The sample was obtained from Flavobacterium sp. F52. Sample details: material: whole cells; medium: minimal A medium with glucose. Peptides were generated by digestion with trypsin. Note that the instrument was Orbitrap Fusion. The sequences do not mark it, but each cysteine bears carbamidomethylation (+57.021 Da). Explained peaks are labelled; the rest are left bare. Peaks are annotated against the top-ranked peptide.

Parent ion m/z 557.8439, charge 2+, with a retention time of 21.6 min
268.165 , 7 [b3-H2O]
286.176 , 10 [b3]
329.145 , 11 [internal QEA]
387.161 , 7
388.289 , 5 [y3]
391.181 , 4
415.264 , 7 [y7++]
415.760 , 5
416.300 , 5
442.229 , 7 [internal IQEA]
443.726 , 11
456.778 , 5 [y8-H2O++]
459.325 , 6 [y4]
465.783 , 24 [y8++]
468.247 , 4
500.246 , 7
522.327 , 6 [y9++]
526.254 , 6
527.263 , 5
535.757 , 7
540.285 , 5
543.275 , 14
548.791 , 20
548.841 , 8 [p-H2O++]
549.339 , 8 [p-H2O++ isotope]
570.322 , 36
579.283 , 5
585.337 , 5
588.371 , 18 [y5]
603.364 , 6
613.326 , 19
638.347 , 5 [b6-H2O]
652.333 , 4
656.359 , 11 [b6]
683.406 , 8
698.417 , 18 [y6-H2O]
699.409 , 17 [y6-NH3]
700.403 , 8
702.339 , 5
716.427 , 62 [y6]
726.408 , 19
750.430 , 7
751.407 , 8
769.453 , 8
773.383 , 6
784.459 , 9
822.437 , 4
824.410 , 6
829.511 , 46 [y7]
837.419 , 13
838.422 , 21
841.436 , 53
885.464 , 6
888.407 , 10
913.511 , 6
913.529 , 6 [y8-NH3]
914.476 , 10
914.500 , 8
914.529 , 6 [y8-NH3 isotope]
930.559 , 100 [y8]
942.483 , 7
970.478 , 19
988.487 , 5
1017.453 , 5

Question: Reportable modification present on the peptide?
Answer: Negative.

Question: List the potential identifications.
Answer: AITIQEAIKK [very strong, 99%]
Probably mixed in: RDDLLLDEK (2+, m/z 558.80): b3 (387.16), y3 (391.18), b4 (500.25), b5 (613.33), b6 (726.41), b7 (841.44), b8 (970.48)